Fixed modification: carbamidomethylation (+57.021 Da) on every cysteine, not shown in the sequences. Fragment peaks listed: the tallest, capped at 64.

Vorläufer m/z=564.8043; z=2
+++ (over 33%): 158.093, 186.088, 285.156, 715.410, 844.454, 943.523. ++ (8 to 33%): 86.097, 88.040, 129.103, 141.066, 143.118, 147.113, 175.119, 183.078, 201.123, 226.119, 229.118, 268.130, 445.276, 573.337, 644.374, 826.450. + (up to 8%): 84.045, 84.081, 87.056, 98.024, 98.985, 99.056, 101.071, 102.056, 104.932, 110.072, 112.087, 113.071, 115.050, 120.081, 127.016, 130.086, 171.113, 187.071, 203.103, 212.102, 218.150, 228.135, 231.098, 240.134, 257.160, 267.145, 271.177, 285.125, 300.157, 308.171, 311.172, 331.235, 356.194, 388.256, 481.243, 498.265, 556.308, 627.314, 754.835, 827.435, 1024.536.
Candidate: NAVEAAQGGLAK (confidence 99%)
Precursor mass error: +0.5 ppm
Share of listed intensity explained: 80%
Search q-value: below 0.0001
Protein: Aldehyde dehydrogenase (NAD(+)) (Pden_3898, A1B8X0)
Taxon: Paracoccus denitrificans
Assigned peaks:
- y1, 147.113
- y2, 218.150
- y3, 331.235
- y4, 388.256
- y5, 445.276
- y6, 573.337
- y7, 644.374
- y8, 715.410
- y9, 844.454
- y10, 943.523
- b2, 186.088
- b3, 285.156
- y1-H2O, 129.103
- y1-NH3, 130.086
- y2-NH3, 201.123
- y6-NH3, 556.308
- y9-H2O, 826.450
- b3-H2O, 267.145
- b3-NH3, 268.130
- a1, 87.056
- a2, 158.093
- a3, 257.160
- int(GG), 115.050
- int(AV-CO), 143.118
- int(AV), 171.113
- int(GGL), 228.135
- int(VE), 229.118
- int(AVE), 300.157
- int(QGGL), 356.194
- imm E-H2O, 84.045
- imm K-NH3, 84.081
- imm L/I, 86.097
- imm Q, 101.071
- imm E, 102.056

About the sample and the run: The specimen is from Paracoccus denitrificans PD1222. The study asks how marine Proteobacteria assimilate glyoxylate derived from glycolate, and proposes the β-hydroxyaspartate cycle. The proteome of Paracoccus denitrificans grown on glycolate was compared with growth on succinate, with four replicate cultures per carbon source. Conditions of this sample: strain: PD1222; material: cells; time: mid-exponential phase; extract: SDS lysate, tryptic peptides (SP3). Peptides were produced with trypsin as the protease. Source instrument: Q Exactive.